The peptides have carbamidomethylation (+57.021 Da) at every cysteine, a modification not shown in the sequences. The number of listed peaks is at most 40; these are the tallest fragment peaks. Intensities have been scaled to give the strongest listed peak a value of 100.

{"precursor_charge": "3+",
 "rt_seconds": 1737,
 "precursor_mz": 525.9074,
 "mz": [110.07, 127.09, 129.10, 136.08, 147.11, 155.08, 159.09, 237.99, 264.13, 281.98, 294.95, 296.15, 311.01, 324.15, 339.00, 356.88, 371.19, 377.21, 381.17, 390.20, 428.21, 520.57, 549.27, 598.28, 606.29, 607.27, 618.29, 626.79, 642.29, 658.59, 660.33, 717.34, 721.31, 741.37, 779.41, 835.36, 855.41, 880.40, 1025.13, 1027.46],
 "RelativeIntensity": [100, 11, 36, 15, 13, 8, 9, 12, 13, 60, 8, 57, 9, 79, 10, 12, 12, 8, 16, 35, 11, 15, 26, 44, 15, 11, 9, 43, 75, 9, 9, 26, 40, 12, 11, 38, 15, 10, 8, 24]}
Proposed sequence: HWGPAGDNVDHNEK
Estimated confidence: 0.99
Formula: C67H94N22O23 | Error: +9.0 ppm | Backbone bonds with an ion: 10 of 13 | Protein's organism: Homo sapiens | Neutral mass: 1574.700 Da | Residues whose order the peaks leave open: H1-W2, P4-A5, N12-E13
Identified fragments: {"immonium H": 110.07, "internal GP-CO": 127.09, "y1-H2O": 129.10, "y1": 147.11, "internal GP": 155.08, "immonium W": 159.09, "y4^2": 264.13, "a2": 296.15, "b2": 324.15, "y6^2": 371.19, "b3": 381.17, "y3": 390.20, "y7^2": 428.21, "b5": 549.27, "y11^2": 598.28, "b6": 606.29, "y12^2": 626.79, "y5": 642.29, "b7": 721.31, "y6": 741.37, "b8": 835.36, "y7": 855.41, "y9": 1027.46}

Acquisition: Origin (species): Homo sapiens. Fragmentation by HCD.